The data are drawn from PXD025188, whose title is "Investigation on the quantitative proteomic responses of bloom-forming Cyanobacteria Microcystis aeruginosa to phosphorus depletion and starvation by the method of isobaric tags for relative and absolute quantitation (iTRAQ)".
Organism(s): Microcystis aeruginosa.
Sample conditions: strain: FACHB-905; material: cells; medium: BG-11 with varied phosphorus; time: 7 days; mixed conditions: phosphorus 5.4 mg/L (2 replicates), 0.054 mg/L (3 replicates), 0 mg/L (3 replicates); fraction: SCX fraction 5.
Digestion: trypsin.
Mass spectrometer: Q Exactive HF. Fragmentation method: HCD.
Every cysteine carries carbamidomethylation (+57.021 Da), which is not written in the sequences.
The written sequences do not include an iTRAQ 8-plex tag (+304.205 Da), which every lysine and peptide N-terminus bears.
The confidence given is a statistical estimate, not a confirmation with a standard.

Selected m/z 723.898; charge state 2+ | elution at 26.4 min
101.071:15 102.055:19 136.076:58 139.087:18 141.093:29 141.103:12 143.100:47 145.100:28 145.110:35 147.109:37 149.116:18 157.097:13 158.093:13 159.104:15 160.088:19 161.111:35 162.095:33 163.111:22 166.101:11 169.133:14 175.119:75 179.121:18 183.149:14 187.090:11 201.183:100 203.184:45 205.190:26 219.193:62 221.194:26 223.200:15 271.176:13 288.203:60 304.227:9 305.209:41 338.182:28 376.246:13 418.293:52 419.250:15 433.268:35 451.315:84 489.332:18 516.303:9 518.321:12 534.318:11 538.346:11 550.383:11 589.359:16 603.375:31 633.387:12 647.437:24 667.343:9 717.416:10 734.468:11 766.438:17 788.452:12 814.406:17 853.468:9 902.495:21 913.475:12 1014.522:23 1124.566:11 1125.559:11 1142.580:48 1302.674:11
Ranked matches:
1. QTVFYSEIR: near certain, 99%
Source protein: Chromophore lyase CpcS/CpeS (cpcS, B0JHT9)
Taxon: Microcystis aeruginosa
Order not shown by the fragments: Y5-E7
Fragment assignments:
- 101.071: imm Q
- 102.055: imm E
- 136.076: imm Y
- 158.093: y1-NH3+
- 175.119: y1+
- 271.176: y2-NH3+
- 288.203: y2+
- 433.268: b1+
- 516.303: b2-H2O+
- 534.318: b2+
- 633.387: b3+
- 667.343: y5+
- 814.406: y6+
- 913.475: y7+
- 1014.522: y8+
- 1142.580: b7-NH3+